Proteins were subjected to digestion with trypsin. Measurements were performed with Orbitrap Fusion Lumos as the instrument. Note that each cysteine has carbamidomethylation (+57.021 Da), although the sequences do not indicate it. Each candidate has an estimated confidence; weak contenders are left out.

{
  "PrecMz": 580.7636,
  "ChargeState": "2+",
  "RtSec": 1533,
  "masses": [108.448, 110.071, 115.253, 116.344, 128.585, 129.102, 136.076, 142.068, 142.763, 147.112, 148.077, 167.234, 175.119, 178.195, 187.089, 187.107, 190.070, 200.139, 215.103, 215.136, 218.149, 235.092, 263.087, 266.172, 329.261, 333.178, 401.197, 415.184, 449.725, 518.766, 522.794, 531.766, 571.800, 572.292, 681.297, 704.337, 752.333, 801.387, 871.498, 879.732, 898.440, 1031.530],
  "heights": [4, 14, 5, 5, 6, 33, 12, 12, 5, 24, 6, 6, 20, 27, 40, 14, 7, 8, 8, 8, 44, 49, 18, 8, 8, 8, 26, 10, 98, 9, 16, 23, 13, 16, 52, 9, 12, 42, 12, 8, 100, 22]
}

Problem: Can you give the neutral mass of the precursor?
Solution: M = (m/z − 1.00728) × 2 = 1159.513 Da.

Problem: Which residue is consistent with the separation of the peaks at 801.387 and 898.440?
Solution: Observed difference: 97.053. Matching residue: proline (P). Residue mass: 97.053.

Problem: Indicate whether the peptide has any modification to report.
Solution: Modifications to report: none.

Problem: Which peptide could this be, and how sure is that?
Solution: MMPPAHYDAK 99%

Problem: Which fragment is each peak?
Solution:
- 110.071: imm. H
- 129.102: y1-H2O
- 136.076: imm. Y
- 147.112: y1
- 200.139: y2-H2O
- 218.149: y2
- 235.092: a2
- 263.087: b2
- 333.178: y3
- 401.197: y7(2+)
- 449.725: y8(2+)
- 681.297: internal-PPAHYD
- 704.337: y6
- 801.387: y7
- 898.440: y8

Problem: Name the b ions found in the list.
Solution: b2.